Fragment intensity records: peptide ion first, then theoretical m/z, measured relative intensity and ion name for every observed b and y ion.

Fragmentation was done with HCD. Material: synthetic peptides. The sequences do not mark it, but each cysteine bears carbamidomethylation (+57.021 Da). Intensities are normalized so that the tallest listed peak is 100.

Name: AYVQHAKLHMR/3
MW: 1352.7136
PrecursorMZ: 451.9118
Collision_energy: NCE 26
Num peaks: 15
175.119 8 y1+
235.108 17 b2+
300.150 7 b5++
306.159 2 y2+
378.221 4 y6++
443.218 18 y3+
446.750 34 y7++
510.780 15 y8++
556.302 10 y4+
560.314 100 y9++
599.294 1 b5+
641.846 33 y10++
684.397 6 y5+
755.435 11 y6+
892.493 9 y7+

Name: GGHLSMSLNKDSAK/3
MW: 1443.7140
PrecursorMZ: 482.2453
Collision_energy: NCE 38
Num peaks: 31
115.050 2 b2+
147.113 36 y1+
218.150 13 y2+
252.109 100 b3+
274.656 2 y5++
292.136 1 b6++
305.182 34 y3+
331.677 3 y6++
335.652 2 b7++
365.193 28 b4+
388.219 2 y7++
420.209 39 y4+
431.735 4 y8++
452.225 26 b5+
497.255 3 y9++
513.263 1 b10++
540.771 5 y10++
548.304 24 y5+
570.777 2 b11++
583.266 11 b6+
597.313 2 y11++
614.293 1 b12++
662.347 31 y6+
670.298 18 b7+
694.354 1 y13++
775.431 7 y7+
783.382 3 b8+
862.463 13 y8+
897.425 1 b9+
993.503 2 y9+
1080.535 3 y10+

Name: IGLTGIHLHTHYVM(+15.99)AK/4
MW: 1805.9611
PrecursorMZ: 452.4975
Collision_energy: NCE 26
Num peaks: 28
147.113 2 y1+
171.113 13 b2+
218.150 1 y2+
284.197 1 b3+
365.185 2 y3+
382.692 4 y6++
418.213 3 y10+++
433.215 3 y7++
442.266 1 b5+
455.908 1 y11+++
464.254 2 y4+
474.915 7 y12+++
501.745 3 y8++
508.598 38 y13+++
522.303 2 b10++
546.292 23 y14+++
554.292 4 b15+++
558.287 5 y9++
565.300 100 y15+++
626.816 14 y10++
627.317 12 y5+
683.358 3 y11++
692.409 2 b7+
711.869 18 y12++
762.393 34 y13++
764.376 2 y6+
865.424 1 y7+
1002.483 1 y8+

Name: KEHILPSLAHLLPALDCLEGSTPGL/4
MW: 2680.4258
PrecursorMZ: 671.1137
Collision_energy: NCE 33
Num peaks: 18
132.102 39 y1+
189.123 6 y2+
286.176 100 y3+
508.288 14 b4+
563.822 16 b10++
620.364 22 b11++
621.372 19 b5+
676.906 50 b12++
725.432 9 b13++
760.951 49 b14++
773.404 9 y8+
817.493 15 b15++
875.007 31 b16++
955.022 23 b17++
989.578 11 b9+
1011.564 12 b18++
1198.636 7 b22++
1352.805 12 b12+

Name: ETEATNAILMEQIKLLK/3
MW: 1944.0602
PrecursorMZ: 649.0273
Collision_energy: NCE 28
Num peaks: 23
147.113 15 y1+
231.098 15 b2+
260.197 9 y2+
360.140 2 b3+
373.281 10 y3+
436.284 3 y7++
501.376 9 y4+
501.804 17 y8++
558.346 31 y9++
614.460 7 y5+
614.888 27 y10++
650.407 26 y11++
707.429 54 y12++
742.519 9 y6+
757.952 100 y13++
793.471 76 y14++
857.992 52 y15++
871.561 19 y7+
908.516 6 y16++
1002.602 33 y8+
1115.686 43 y9+
1228.770 11 y10+
1299.807 2 y11+

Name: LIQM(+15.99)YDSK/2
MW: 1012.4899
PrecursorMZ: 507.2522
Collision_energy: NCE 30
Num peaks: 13
147.113 23 y1+
227.175 44 b2+
234.145 39 y2+
349.172 8 y3+
355.234 9 b3+
394.168 23 y6++
450.710 20 y7++
502.269 7 b4+
512.235 20 y4+
659.271 27 y5+
780.360 4 b6+
787.329 100 y6+
900.413 18 y7+

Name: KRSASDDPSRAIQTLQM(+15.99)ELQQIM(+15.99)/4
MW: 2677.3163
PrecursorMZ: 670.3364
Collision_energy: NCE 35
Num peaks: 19
166.053 100 y1+
279.137 23 y2+
380.683 6 b7++
407.196 4 y3+
471.580 5 b13+++
505.262 8 b14+++
585.643 5 b16+++
634.655 9 b17+++
642.836 19 b12++
645.331 7 b6+
677.669 5 b18+++
706.866 18 b13++
757.390 17 b14++
760.358 24 b7+
813.932 26 b15++
877.961 24 b16++
911.464 3 y15++
1016.000 15 b18++
1136.571 5 b20++

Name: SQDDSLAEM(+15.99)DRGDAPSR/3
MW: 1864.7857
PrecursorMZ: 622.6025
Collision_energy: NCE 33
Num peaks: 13
175.119 13 y1+
216.098 38 b2+
331.125 6 b3+
379.699 10 y7++
430.241 41 y4+
510.730 8 y9++
575.251 9 y10++
602.289 9 y6+
610.770 53 y11++
667.312 26 y12++
710.828 42 y13++
768.341 27 y14++
825.855 100 y15++

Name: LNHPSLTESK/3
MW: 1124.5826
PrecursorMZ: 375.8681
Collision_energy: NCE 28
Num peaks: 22
147.113 17 y1+
183.100 1 b3++
228.134 2 b2+
232.621 7 y4++
234.145 81 y2+
275.143 5 b5++
289.163 1 y5++
363.187 17 y3+
365.193 31 b3+
381.206 26 y7++
382.208 4 b7++
446.730 1 b8++
449.735 14 y8++
462.246 1 b4+
464.235 54 y4+
506.757 50 y9++
549.278 18 b5+
577.319 14 y5+
662.362 6 b6+
664.351 20 y6+
761.404 100 y7+
763.410 10 b7+

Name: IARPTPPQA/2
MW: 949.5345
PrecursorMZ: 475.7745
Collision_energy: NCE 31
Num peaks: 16
185.128 3 b2+
218.114 1 y2+
219.645 1 b4++
270.169 9 b5++
315.166 9 y3+
318.695 32 b6++
341.230 15 b3+
367.221 7 b7++
412.219 20 y4+
431.251 4 b8++
438.282 4 b4+
539.330 100 b5+
636.383 3 b6+
766.421 3 y7+
837.458 4 y8+
861.494 3 b8+